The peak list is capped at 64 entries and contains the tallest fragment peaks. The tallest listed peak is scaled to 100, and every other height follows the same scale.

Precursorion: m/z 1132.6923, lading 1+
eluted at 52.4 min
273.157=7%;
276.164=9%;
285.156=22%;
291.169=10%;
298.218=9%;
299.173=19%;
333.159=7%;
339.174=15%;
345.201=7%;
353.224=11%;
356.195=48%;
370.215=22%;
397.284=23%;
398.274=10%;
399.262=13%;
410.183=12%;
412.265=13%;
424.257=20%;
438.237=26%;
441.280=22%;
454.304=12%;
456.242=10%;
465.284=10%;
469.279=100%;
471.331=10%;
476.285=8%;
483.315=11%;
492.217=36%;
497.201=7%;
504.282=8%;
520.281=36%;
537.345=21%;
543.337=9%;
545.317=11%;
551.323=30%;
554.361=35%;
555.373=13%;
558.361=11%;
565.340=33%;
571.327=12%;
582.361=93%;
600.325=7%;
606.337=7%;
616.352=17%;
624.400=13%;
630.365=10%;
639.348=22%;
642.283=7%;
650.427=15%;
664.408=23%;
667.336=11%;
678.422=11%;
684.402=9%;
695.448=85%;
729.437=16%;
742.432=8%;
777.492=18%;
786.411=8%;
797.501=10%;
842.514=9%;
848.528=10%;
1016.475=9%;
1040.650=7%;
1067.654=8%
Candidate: GQVAILLFKSG
Confidence in the match: 99%
Chemical formula: C53H89N13O14
Theoretical neutral mass: 1131.6652 Da
Cleavages seen: 6 of 10
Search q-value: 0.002
Precursor neutral mass: 1131.685 Da
Annotation:
y3 +KSG: 291.17
y4 +F: 438.24
y5 +L: 551.32
y6 +L: 664.41
y7 +I: 777.49
y8 +A: 848.53
b3 +GQV: 285.16
b4 +A: 356.20
b5 +I: 469.28
b6 +L: 582.36
b7 +L: 695.45
b8 +F: 842.51
y3-H2O: 273.16
b6-NH3: 565.34
b7-NH3: 678.42
a5: 441.28
a6: 554.36
internal AIL: 298.22
internal QVA: 299.17
internal VAIL: 397.28
internal LFKS: 476.29
a6 M+1: 555.37

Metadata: The material is from Homo sapiens. Recorded for this sample: material: pancreatic islets; clinical group: non-diabetic donor; treatment: none (untreated); extract: HLA class I-bound peptides (W6/32 immunoprecipitation). Note that the peptides were measured with no protease digestion. Instrument for these spectra: timsTOF SCP.